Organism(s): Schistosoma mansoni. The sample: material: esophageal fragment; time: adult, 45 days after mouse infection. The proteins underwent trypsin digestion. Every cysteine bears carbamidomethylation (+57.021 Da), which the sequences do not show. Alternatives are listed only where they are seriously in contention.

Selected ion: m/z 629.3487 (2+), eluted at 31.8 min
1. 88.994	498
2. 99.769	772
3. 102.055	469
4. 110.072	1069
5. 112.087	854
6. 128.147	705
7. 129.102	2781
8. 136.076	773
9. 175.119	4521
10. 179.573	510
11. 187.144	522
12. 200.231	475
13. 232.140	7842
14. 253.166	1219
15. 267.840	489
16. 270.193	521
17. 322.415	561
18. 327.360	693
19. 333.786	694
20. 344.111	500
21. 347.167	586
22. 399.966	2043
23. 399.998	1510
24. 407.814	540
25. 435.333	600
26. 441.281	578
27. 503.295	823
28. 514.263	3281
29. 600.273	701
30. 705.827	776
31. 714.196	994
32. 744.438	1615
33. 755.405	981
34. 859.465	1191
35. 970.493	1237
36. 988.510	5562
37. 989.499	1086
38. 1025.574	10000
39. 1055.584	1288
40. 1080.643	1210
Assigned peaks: 988.510 y8, 175.119 y1, 514.263 b4, 744.438 y6, 970.493 b8, 253.166 b2-NH3, 859.465 y7, 755.405 b6, 112.087 immonium R-NH3, 503.295 y4, 270.193 b2, 102.055 immonium E
Candidates, best first:
* LREDQLNTLR, 99%
PTMs: none
Elemental formula: C52H92N18O18
Error: -0.7 ppm
Intensity explained: 35%
Backbone bonds with an ion: 6 of 9
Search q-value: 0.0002
Stretches of unproven order: L1-R2, Q5-L6, N7-T8